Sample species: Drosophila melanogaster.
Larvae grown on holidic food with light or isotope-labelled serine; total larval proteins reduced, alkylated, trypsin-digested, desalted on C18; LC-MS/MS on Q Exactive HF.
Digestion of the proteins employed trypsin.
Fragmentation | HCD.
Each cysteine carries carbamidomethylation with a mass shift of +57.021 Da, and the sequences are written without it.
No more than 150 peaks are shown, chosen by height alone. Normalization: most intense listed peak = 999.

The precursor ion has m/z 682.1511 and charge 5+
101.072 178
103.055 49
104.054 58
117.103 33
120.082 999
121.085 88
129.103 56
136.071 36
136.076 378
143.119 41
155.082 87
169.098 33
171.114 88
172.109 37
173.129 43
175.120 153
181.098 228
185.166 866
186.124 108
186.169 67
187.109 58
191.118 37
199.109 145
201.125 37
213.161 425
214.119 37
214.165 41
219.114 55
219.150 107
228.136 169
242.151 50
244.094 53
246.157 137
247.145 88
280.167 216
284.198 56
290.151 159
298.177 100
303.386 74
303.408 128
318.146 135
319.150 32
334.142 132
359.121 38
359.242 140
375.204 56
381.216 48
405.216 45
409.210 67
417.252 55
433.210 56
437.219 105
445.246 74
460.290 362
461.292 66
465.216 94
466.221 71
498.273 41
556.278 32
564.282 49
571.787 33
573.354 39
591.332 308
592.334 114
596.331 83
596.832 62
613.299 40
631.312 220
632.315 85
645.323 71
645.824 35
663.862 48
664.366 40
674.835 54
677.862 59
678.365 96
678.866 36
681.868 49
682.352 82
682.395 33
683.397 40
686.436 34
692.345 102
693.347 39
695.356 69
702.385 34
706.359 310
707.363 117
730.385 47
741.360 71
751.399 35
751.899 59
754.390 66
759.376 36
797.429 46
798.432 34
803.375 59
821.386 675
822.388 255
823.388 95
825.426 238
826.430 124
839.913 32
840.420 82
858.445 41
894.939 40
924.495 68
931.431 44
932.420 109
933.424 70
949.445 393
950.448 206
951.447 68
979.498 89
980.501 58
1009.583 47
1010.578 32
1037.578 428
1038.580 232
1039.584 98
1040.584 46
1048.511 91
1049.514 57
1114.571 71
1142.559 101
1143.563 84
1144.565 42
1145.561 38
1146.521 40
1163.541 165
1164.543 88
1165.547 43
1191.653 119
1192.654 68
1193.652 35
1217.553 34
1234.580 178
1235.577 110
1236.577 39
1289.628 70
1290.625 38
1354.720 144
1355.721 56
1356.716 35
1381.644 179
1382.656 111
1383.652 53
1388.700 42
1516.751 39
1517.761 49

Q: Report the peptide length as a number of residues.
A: Peptide length = 32 residues.

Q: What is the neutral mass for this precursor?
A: The expression (m/z − 1.00728) × 5 evaluates to 3405.719 Da.

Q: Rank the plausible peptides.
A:
  LVAGGSRPEGLPGYFVQPTVFADVQDDMTIAR 99%

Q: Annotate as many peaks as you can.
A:
101.07: immonium Q
104.05: immonium M
120.08: immonium F
121.09: immonium F iso1
136.08: immonium Y
143.12: int(VA-CO)
155.08: int(PG)
171.11: int(VA)
173.13: int(TV-CO)
175.12: y(1)
181.10: int(PT-H2O)
185.17: a(2)
186.17: a(2) iso1
191.12: int(FA-CO)
199.11: int(PT)
201.13: int(TV)
213.16: b(2)
214.17: b(2) iso1
219.11: int(FA)
219.15: int(FV-CO)
228.14: int(VQ)
244.09: int(QD)
246.16: y(2)
247.15: int(FV)
280.17: int(PTV-H2O)
284.20: b(3)
298.18: int(PTV)
318.15: int(PGY)
319.15: int(PGY) iso1
334.14: int(FAD)
359.12: int(QDD)
359.24: y(3)
375.20: int(FVQ)
433.21: int(VFAD)
445.25: int(PTVF)
460.29: y(4)
461.29: y(4) iso1
465.22: int(PGYF)
564.28: int(PGYFV)
591.33: y(5)
592.33: y(5) iso1
596.33: b(13)++
596.83: b(13)++ iso1
631.31: int(PTVFAD)
632.32: int(PTVFAD) iso1
677.86: b(14)++
678.37: b(14)++ iso1
678.87: b(14)++ iso2
692.35: int(PGYFVQ)
693.35: int(PGYFVQ) iso1
706.36: y(6)
707.36: y(6) iso1
751.40: b(15)++
751.90: b(15)++ iso1
803.38: y(7)-H2O
821.39: y(7)
822.39: y(7) iso1
823.39: y(7) iso2
839.91: y(15)++
894.94: y(16)-H2O++
924.50: b(10)
931.43: y(8)-H2O
932.42: y(8)-NH3
933.42: y(8)-NH3 iso1
949.45: y(8)
950.45: y(8) iso1
951.45: y(8) iso2
1009.58: a(11)
1010.58: a(11) iso1
1037.58: b(11)
1038.58: b(11) iso1
1039.58: b(11) iso2
1040.58: b(11) iso3
1048.51: y(9)
1049.51: y(9) iso1
1146.52: y(10)-NH3
1163.54: y(10)
1164.54: y(10) iso1
1165.55: y(10) iso2
1191.65: b(13)
1192.65: b(13) iso1
1193.65: b(13) iso2
1217.55: y(11)-NH3
1234.58: y(11)
1235.58: y(11) iso1
1236.58: y(11) iso2
1354.72: b(14)
1355.72: b(14) iso1
1356.72: b(14) iso2
1381.64: y(12)
1382.66: y(12) iso1
1383.65: y(12) iso2

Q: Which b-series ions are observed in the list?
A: b2, b3, b10, b11, b13, b14 and b15.

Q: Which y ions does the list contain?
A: y1, y2, y3, y4, y5, y6, y7, y8, y9, y10, y11, y12 and y15.

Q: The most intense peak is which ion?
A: At m/z 120.082: immonium F, corresponding to the immonium ion of phenylalanine.

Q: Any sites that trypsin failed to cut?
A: No site was missed.